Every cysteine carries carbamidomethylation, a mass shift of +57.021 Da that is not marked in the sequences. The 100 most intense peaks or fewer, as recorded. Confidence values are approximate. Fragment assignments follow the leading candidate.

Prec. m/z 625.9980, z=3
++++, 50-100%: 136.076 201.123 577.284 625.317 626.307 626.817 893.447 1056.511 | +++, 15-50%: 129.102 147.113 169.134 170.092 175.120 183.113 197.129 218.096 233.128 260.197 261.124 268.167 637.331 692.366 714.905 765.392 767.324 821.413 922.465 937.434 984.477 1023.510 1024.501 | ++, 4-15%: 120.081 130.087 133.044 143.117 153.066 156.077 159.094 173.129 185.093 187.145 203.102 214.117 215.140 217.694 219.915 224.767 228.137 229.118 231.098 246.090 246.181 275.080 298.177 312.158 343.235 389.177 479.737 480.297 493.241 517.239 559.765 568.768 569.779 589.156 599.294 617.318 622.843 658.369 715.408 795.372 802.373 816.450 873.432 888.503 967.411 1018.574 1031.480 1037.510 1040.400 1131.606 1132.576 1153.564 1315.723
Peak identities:
y1-H2O: 129.102
y1-NH3: 130.087
y1: 147.113
a2: 218.096
b2: 246.090
y2: 246.181
y3: 343.235
y4: 480.297
y11++: 622.843
y12++: 658.369
y13++: 714.905
y13++ isotope: 715.408
y8: 888.503
y10: 1131.606
y12: 1315.723
ID: NMTTIALNEGTLHHPVK
Chance of being right: 0.90
Runners-up: none close
Elemental formula: C81H134N24O25S | Calculated monoisotopic mass: 1874.9673 Da | Mass error: +2.6 ppm | Share of listed intensity explained: 15% | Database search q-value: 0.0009 | Order not shown by the fragments: N1-M2, N8-E9, G10-H13

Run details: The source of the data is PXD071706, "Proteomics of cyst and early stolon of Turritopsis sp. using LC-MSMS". Sample details: organism: Turritopsis sp; material: early stolon; treatment: mechanical injury. The peptides result from digestion with trypsin. These are HCD spectra acquired on LTQ Orbitrap.